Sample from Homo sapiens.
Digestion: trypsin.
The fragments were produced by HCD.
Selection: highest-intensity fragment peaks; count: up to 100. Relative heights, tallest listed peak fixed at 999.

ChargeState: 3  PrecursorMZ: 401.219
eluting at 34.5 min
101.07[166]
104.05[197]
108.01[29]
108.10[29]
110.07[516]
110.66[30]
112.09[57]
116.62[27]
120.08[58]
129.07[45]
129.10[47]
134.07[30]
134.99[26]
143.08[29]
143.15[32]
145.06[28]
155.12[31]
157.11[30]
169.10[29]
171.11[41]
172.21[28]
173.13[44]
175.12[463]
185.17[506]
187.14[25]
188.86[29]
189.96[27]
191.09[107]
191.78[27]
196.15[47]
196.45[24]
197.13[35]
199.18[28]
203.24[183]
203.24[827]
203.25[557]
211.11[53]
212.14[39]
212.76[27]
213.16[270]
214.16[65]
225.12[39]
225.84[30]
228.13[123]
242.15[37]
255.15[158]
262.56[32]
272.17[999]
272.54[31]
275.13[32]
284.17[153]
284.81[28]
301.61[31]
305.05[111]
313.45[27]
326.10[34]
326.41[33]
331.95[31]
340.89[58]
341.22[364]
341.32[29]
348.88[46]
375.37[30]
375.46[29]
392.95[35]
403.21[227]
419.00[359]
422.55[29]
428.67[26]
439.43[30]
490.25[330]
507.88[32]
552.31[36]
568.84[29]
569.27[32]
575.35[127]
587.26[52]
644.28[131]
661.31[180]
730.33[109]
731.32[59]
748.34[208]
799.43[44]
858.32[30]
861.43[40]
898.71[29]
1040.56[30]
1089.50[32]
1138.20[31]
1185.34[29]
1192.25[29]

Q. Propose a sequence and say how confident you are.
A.
* IVQISGNSMPR (prob. 0.99)

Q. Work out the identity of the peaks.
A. 175.12 -> y(1) +R, 272.17 -> y(2) +P, 403.21 -> y(3) +M, 490.25 -> y(4) +S, 661.31 -> y(6) +GN, 748.34 -> y(7) +S, 861.43 -> y(8) +I, 213.16 -> b(2) +IV, 341.22 -> b(3) +Q, 799.43 -> b(8), 157.11 -> y(1)-H2O, 255.15 -> y(2)-NH3, 587.26 -> y(5)-NH3, 644.28 -> y(6)-NH3, 730.33 -> y(7)-H2O, 731.32 -> y(7)-NH3, 185.17 -> a(2), 145.06 -> int SG, 214.16 -> int QI-CO, 228.13 -> int VQ, 242.15 -> int QI, 101.07 -> imm Q, 104.05 -> imm M, 112.09 -> imm R-NH3